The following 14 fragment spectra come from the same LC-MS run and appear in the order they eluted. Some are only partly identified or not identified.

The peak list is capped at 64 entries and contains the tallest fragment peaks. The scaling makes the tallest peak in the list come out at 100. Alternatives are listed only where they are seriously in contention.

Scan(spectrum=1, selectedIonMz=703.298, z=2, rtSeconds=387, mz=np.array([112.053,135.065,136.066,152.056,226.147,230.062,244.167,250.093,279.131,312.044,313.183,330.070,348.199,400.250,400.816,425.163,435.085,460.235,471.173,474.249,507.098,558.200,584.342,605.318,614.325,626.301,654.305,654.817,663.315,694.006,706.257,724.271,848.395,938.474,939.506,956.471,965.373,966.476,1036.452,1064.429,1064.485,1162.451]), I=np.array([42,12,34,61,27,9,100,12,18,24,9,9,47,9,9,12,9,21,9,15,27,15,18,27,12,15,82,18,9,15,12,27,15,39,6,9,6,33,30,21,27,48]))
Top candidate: S(ph)FRSPS(ph)PSGVPK (prob. 60%); SFRS(ph)PS(ph)PSGVPK (prob. 35%)
Protein's organism: Arabidopsis thaliana
Identified fragments, assuming the first: 244.167 y2; 654.305 prec-H3PO4²⁺; 1162.451 b10; 724.271 b6-H3PO4; 460.235 b4-H3PO4; 584.342 y6; 558.200 b4; 848.395 y8; 400.250 y4; 471.173 b3; 965.373 b9-H3PO4

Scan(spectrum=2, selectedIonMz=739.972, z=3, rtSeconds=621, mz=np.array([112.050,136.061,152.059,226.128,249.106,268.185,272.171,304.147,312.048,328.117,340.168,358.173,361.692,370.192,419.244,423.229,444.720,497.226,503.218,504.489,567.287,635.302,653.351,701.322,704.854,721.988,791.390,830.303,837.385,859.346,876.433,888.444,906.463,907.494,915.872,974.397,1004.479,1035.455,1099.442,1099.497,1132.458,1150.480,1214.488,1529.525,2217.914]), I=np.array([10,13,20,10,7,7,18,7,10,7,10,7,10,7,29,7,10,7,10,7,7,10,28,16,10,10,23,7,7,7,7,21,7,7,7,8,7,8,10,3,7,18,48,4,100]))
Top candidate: GAAASAHM(ox)SSPDDPSS(ph)PHFPR (prob. 85%); something unlisted (prob. 15%)
Identified fragments: 2217.914 prec; 1214.488 b13; 419.244 y3; 653.351 y5; 272.171 y2; 1150.480 b13-CH4SO; 1099.442 b12; 340.168 b5-H2O; 361.692 y6-H3PO4²⁺; 974.397 y17²⁺; 1035.455 b12-CH4SO; 328.117 internal PDD; 358.173 b5; 906.463 y8-H3PO4

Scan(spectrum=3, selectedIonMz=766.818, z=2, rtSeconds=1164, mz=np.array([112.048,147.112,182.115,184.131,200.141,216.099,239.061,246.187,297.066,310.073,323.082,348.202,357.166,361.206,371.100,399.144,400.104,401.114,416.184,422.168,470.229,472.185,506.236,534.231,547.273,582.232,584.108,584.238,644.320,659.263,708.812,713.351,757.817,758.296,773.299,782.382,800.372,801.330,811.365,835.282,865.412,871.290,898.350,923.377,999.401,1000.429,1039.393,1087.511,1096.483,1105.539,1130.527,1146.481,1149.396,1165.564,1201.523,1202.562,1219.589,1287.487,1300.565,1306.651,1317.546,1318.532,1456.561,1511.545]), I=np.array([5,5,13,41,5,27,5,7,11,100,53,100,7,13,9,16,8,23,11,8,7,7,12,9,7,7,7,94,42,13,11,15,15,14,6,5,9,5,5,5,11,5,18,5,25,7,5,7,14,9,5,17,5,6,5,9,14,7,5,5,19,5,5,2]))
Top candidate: SQNGFTSS(ph)PADDVK (prob. 90%); SQNGFTS(ph)SPADDVK (prob. 5%)
Identified fragments, assuming the first: 644.320 y6; 216.099 b2; 999.401 y9; 1317.546 y12; 898.350 y8; 1146.481 y10; 713.351 y7-H3PO4; 757.817 prec-H2O²⁺; 758.296 prec-NH3²⁺; 659.263 y12²⁺; 361.206 y3; 506.236 a5; 534.231 b5; 800.372 y8-H3PO4; 547.273 y5; 147.112 y1; 871.290 b8-H2O; 1039.393 b10-H2O

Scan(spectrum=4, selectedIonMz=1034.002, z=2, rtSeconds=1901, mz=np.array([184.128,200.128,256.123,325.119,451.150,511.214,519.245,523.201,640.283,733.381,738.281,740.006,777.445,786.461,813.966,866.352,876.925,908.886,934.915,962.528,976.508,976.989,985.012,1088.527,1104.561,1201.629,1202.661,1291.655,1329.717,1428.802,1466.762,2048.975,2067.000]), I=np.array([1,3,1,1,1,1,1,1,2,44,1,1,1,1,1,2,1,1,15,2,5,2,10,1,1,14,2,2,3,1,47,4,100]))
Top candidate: DGTS(ph)PTVKPAASVSGGVETVK (prob. 70%); DGT(ph)SPTVKPAASVSGGVETVK (prob. 15%)
Identified fragments, assuming the first: 2067.000 prec; 1201.629 y13; 985.012 prec-H3PO4²⁺; 976.508 y20²⁺; 1329.717 y14; 640.283 b7-H3PO4; 866.352 b8; 962.528 y10; 738.281 b7; 813.966 y17²⁺; 1428.802 y15

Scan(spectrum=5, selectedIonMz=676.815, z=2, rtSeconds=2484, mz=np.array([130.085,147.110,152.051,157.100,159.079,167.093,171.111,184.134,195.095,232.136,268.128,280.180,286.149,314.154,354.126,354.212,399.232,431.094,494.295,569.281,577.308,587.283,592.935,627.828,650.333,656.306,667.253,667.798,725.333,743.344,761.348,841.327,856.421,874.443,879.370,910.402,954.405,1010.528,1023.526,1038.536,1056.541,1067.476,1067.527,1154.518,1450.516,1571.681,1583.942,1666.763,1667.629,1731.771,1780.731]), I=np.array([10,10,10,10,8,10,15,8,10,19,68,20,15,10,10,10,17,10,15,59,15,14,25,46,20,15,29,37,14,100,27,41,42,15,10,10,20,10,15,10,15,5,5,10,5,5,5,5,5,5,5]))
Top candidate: TPSLLSSPGNS(ph)GR (prob. 90%); TPSLLSS(ph)PGNSGR (prob. 5%)
Identified fragments, assuming the first: 743.344 y8-H3PO4; 268.128 b3-H2O; 569.281 y6-H3PO4; 627.828 prec-H3PO4²⁺; 856.421 y9-H3PO4; 841.327 y8; 667.798 prec-H2O²⁺; 667.253 y6; 954.405 y9; 232.136 y2; 656.306 y7-H3PO4; 171.111 a2; 494.295 b5-H2O; 577.308 y12-H3PO4²⁺; 1023.526 b11-H3PO4; 1056.541 y11-H3PO4; 1154.518 y11; 1067.476 y10

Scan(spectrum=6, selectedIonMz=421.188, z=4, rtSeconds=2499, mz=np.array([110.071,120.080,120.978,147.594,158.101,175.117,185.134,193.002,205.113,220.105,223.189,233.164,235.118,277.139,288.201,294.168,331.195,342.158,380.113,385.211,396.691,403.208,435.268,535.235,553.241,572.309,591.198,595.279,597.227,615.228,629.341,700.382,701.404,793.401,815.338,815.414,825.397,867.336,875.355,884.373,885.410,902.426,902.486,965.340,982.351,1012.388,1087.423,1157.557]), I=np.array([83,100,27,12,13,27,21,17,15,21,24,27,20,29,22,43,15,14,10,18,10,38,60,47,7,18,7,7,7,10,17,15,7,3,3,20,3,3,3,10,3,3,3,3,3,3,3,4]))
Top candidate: RHS(ph)GDFSDAGHFLR (prob. 55%); RHSGDFS(ph)DAGHFLR (prob. 45%)
Protein's organism: Arabidopsis thaliana
Identified fragments, assuming the first: 120.080 imm F; 110.071 imm H; 435.268 y3; 535.235 b5-H3PO4; 294.168 b2; 277.139 b2-NH3; 175.117 y1; 288.201 y2; 815.414 y7; 629.341 y5; 700.382 y6; 396.691 prec-H3PO4⁴⁺; 615.228 b11-H2O²⁺; 884.373 b8-H3PO4; 885.410 y8-NH3; 902.426 y8; 982.351 b8

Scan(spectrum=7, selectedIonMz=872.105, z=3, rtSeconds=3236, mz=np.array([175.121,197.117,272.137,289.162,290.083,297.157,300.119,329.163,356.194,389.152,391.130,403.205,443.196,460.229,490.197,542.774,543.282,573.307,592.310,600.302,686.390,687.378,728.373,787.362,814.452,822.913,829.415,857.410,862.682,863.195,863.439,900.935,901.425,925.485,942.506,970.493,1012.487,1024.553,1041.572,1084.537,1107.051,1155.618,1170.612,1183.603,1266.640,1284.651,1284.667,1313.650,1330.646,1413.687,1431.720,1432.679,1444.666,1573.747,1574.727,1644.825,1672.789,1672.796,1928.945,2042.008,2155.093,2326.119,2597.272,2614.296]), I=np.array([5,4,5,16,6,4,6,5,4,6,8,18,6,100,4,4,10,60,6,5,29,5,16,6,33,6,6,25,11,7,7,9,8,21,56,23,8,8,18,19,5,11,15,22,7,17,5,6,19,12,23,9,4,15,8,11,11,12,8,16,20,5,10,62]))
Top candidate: GRDTLGQEINVTC(cam)EVQQLLGNNR (prob. 99%)
Protein's organism: Arabidopsis thaliana
Identified fragments: 460.229 y4; 2614.296 prec; 573.307 y5; 942.506 y8; 814.452 y7; 686.390 y6; 857.410 b8; 970.493 b9; 1431.720 y12; 1183.603 b11; 925.485 y8-NH3; 2155.093 b19; 1330.646 y11; 1084.537 b10; 403.205 y3; 1041.572 y9; 1284.651 b12; 289.162 y2; 2042.008 b18; 728.373 b7; 1573.747 b14; 1170.612 y10; 1672.796 b15; 1413.687 y12-H2O; 1644.825 y14; 1155.618 a11; 543.282 b5; 900.935 b16²⁺; 1012.487 b18-H2O²⁺; 1024.553 y9-NH3; 391.130 internal TC(cam)E; 1928.945 b17; 1266.640 b12-H2O; 290.083 internal C(cam)E; 443.196 y4-NH3; 592.310 b11²⁺; 829.415 a8; 1313.650 y11-NH3; 389.152 internal C(cam)EV; 787.362 b14²⁺; 822.913 y14²⁺; 175.121 y1; 272.137 y2-NH3; 329.163 b3; 600.302 b6; 2326.119 b21; 490.197 internal VTC(cam)E; 1444.666 b13; 356.194 internal VQQ; 542.774 b10²⁺

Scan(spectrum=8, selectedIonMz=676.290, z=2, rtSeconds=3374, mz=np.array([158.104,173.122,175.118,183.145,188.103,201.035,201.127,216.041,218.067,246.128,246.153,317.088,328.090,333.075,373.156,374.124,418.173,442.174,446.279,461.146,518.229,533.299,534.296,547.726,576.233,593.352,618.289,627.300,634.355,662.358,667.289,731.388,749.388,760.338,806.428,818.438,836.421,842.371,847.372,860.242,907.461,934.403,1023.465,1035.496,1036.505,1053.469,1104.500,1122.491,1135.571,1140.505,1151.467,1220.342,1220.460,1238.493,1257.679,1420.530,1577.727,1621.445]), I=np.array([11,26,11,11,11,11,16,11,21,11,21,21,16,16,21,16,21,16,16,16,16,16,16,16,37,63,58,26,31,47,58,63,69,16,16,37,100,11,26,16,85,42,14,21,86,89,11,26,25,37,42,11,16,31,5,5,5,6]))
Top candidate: LSGC(cam)SSS(ph)FSLAR (prob. 90%); LSGC(cam)SSSFS(ph)LAR (prob. 10%)
Identified fragments, assuming the first: 836.421 y8-H3PO4; 1053.469 y10-H3PO4; 749.388 y7-H3PO4; 593.352 y5; 667.289 prec-H2O²⁺; 662.358 y6-H3PO4; 1151.467 y10; 934.403 y8; 1140.505 y11-H3PO4; 576.233 y10²⁺; 1238.493 y11; 627.300 prec-H3PO4²⁺; 847.372 y7; 246.153 y2; 418.173 b4; 547.726 y9²⁺; 201.127 b2; 446.279 y4; 760.338 y6; 1220.460 y11-H2O; 175.118 y1

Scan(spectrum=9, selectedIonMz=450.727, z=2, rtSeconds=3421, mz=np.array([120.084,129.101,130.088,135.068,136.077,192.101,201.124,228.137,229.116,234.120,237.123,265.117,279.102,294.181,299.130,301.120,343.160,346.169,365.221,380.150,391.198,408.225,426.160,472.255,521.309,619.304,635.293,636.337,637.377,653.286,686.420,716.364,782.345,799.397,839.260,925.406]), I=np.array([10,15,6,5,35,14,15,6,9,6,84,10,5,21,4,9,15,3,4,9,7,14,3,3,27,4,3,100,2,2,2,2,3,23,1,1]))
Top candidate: TYDLNFK (prob. 99%)
Identified fragments: 636.337 y5; 237.123 a2; 136.077 imm Y; 521.309 y4; 799.397 y6; 294.181 y2; 129.101 y1-H2O; 343.160 internal DLN; 408.225 y3; 265.117 b2; 380.150 b3; 391.198 y3-NH3; 130.088 y1-NH3; 228.137 internal LN; 619.304 y5-NH3

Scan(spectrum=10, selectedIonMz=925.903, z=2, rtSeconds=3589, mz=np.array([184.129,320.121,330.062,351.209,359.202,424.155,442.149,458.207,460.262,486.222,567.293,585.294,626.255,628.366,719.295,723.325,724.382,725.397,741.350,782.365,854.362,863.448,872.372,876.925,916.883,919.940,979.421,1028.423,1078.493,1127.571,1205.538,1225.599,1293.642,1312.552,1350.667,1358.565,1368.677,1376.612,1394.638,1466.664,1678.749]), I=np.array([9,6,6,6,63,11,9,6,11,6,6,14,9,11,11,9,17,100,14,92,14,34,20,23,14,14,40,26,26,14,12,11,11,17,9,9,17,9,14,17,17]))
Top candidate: GDDPGPSFVSS(ph)PPATPSR (prob. 95%); GDDPGPSFVS(ph)SPPATPSR (prob. 5%)
Identified fragments, assuming the first: 725.397 y7; 782.365 y15²⁺; 359.202 y3; 979.421 y9; 1078.493 y10; 1028.423 b11-H3PO4; 876.925 prec-H3PO4²⁺; 872.372 b9; 1368.677 y14-H3PO4; 1466.664 y14; 1678.749 y16; 854.362 b9-H2O; 916.883 prec-H2O²⁺; 1127.571 y11-H3PO4; 1394.638 b15-H3PO4; 442.149 b5

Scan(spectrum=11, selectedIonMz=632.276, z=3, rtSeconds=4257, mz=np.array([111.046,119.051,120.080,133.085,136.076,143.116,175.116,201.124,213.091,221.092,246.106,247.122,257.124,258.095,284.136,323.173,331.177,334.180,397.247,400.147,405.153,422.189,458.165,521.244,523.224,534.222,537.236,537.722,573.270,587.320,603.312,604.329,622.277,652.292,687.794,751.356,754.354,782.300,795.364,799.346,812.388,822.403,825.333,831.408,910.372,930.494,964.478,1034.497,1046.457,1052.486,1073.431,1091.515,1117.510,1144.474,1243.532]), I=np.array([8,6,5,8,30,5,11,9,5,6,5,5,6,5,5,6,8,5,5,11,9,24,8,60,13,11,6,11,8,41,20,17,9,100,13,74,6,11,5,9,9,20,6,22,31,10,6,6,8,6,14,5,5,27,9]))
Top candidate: KGS(ph)GLSGDQYAVMVSC(cam)R (prob. 70%); KGSGLS(ph)GDQYAVMVSC(cam)R (prob. 25%)
Identified fragments, assuming the first: 652.292 y5; 751.356 y6; 521.244 y4; 910.372 b9; 136.076 imm Y; 1144.474 b11; 422.189 y3; 822.403 y7; 1073.431 b10; 523.224 b5; 687.794 b13²⁺; 175.116 y1; 782.300 b8; 201.124 internal LS; 405.153 y3-NH3; 622.277 b12²⁺; 812.388 b9-H3PO4; 1243.532 b12; 334.180 internal YAV

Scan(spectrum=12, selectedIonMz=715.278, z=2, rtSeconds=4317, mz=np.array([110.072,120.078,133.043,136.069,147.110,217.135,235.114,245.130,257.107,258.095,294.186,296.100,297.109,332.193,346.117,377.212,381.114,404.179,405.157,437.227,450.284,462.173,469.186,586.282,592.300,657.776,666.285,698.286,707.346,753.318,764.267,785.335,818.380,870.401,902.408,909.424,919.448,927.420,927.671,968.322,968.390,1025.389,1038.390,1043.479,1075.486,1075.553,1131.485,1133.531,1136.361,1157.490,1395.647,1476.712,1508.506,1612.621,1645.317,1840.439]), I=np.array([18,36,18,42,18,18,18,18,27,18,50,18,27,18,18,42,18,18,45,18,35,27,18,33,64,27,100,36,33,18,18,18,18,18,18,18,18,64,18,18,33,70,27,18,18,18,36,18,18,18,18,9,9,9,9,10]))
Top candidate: C(cam)PFGYDSQT(ph)FK (prob. 80%); C(cam)PFGYDS(ph)QTFK (prob. 20%)
Identified fragments, assuming the first: 666.285 prec-H3PO4²⁺; 1025.389 y8; 592.300 y5-H3PO4; 927.420 y8-H3PO4; 294.186 y2; 405.157 b3; 377.212 y3-H3PO4; 120.078 imm F; 586.282 y10-H3PO4²⁺; 968.390 y7; 707.346 y6-H3PO4; 462.173 b4; 1038.390 b9-H3PO4; 133.043 a1; 147.110 y1; 258.095 b2; 870.401 y7-H3PO4; 1136.361 b9

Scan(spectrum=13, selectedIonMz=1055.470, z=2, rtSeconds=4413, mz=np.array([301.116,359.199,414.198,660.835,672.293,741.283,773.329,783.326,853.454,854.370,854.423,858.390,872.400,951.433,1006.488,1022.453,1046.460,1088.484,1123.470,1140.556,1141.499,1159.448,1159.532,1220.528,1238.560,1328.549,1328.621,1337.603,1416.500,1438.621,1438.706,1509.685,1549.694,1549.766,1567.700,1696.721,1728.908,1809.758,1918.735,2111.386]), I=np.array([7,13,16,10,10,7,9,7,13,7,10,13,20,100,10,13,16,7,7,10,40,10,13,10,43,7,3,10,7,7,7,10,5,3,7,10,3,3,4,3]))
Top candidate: DGQIEETVDTAPASLGS(ph)PSR (prob. 85%); DGQIEETVDTAPAS(ph)LGSPSR (prob. 10%)
Identified fragments, assuming the first: 951.433 y9; 1238.560 y12; 1141.499 b11-H2O; 872.400 b8; 414.198 b4; 1046.460 prec-H2O²⁺; 853.454 y9-H3PO4; 1159.532 b11; 359.199 y3; 1022.453 y10; 672.293 b6; 1006.488 prec-H3PO4²⁺; 1140.556 y12-H3PO4; 1220.528 y12-H2O; 1337.603 y13; 1509.685 b15-H2O; 1696.721 y16; 773.329 b7; 854.370 y8; 1088.484 b10; 301.116 b3; 783.326 y7; 1567.700 y15; 1549.694 y15-H2O

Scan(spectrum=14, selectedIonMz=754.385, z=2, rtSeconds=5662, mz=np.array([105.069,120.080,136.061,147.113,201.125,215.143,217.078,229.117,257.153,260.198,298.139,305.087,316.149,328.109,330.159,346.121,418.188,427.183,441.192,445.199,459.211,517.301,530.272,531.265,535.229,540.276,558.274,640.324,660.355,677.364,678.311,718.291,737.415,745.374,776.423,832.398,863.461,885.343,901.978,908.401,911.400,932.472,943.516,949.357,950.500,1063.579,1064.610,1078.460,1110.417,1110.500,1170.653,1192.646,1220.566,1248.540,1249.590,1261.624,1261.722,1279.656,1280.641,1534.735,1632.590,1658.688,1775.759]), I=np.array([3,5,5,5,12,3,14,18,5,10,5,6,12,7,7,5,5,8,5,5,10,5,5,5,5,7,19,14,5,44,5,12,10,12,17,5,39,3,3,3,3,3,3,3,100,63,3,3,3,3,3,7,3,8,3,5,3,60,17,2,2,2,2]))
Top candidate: VESELSSVC(cam)SGILK (prob. 99%)
Identified fragments: 950.500 y9; 1063.579 y10; 1279.656 y12; 677.364 y6; 863.461 y8; 558.274 b5; 229.117 b2; 776.423 y7; 640.324 y12²⁺; 201.125 a2; 745.374 prec-H2O²⁺; 316.149 b3; 260.198 y2; 459.211 internal ESEL; 427.183 b4-H2O; 1192.646 y11; 540.276 b5-H2O; 147.113 y1; 298.139 b3-H2O; 346.121 internal ESE; 445.199 b4; 1261.624 y12-H2O; 932.472 y9-H2O; 1078.460 b10

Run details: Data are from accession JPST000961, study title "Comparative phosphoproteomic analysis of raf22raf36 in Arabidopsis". This sample is of Arabidopsis thaliana origin. The study examines how the Raf-like kinases Raf36 and Raf22, which act downstream of SnRK2 kinases, shape abscisic acid (ABA) signalling in Arabidopsis. Phosphoproteomes of wild-type and raf22raf36-1 double mutant plants were compared to find proteins phosphorylated downstream of these kinases. Digest: trypsin. Data acquired on TripleTOF 5600.